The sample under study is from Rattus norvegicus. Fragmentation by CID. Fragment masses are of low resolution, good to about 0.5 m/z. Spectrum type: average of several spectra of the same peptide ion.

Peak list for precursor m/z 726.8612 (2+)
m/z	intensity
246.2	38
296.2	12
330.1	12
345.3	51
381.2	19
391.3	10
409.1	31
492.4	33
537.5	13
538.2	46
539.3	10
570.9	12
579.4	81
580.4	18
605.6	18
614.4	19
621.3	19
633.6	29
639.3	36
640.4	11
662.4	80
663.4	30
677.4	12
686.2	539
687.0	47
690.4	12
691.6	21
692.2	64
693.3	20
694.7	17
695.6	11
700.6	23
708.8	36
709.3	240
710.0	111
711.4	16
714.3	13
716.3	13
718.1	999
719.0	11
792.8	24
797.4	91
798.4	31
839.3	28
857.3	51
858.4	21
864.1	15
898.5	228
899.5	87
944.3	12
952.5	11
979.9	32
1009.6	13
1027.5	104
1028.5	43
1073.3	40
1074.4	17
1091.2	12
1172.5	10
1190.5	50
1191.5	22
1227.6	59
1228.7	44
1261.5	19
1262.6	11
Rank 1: QPSLETAM(+15.99)SFVAR - 0.99
Intensity explained: 59%
Cleavages seen: 8 of 12
Order not fixed by the main ion series: Q1-P2, S3-L4, A7-M8, A12-R13
What each peak is:
m/z 246.2: y2
m/z 345.3: y3
m/z 492.4: y4
m/z 538.2: b5-NH3
m/z 539.3: b5-NH3 13C
m/z 579.4: y5
m/z 580.4: y5 13C
m/z 639.3: b6-NH3
m/z 640.4: b6-NH3 13C
m/z 709.3: b7-H2O or y6-NH3
m/z 718.1: parent-H2O++
m/z 797.4: y7
m/z 798.4: y7 13C
m/z 898.5: y8
m/z 899.5: y8 13C
m/z 1027.5: y9
m/z 1028.5: y9 13C
m/z 1190.5: b11-NH3
m/z 1191.5: b11-NH3 13C
m/z 1227.6: y11
m/z 1228.7: y11 13C